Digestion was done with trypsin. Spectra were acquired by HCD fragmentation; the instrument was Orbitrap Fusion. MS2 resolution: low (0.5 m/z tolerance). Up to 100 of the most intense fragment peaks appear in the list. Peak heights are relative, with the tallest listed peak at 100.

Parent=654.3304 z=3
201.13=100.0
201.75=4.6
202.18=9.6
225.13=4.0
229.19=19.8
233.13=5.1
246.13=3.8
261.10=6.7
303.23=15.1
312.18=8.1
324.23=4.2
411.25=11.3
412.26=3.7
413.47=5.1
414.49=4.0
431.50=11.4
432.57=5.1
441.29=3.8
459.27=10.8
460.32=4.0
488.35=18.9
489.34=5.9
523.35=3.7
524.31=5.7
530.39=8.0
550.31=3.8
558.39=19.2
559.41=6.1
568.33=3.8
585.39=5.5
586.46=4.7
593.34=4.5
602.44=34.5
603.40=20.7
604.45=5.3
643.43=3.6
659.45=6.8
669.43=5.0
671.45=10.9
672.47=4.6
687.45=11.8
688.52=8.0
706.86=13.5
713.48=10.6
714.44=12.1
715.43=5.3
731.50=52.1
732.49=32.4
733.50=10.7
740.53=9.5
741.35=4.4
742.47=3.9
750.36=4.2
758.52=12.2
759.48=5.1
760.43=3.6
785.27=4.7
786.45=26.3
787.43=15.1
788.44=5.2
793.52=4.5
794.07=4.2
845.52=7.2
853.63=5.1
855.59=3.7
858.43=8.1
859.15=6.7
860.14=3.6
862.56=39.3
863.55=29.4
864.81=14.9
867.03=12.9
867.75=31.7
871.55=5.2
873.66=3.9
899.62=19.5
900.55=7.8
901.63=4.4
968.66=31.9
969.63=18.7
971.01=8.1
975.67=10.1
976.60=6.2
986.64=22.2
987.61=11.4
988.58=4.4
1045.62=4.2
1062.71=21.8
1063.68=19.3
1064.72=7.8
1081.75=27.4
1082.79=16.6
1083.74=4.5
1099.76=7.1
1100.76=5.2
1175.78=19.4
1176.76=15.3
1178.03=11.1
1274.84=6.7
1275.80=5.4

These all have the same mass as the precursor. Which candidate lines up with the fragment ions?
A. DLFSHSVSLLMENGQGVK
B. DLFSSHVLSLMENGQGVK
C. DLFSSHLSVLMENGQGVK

(B)

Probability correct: 0.99
Fragment ions: 303.23 y3, 431.50 y4, 602.44 y6, 731.50 y7, 862.56 y8, 975.67 y9, 1062.71 y10, 1175.78 y11, 1274.84 y12, 706.86 y13^2+, 793.52 y15^2+, 867.03 y16^2+, 229.19 b2, 687.45 b6, 786.45 b7, 899.62 b8, 986.64 b9, 1099.76 b10, 585.39 y6-17, 713.48 y7-18, 714.44 y7-17, 845.52 y8-17, 1045.62 y10-17, 669.43 b6-18, 671.45 b12-18^2+, 201.13 a2, 659.45 a6, 758.52 a7, 488.35 y5 or y9^2+, 715.43 y7-17 iso1, 787.43 b7 iso1, 900.55 b8 iso1, 976.60 y9 iso1, 987.61 b9 iso1, 1100.76 b10 iso1, 1176.76 y11 iso1, 1275.80 y12 iso1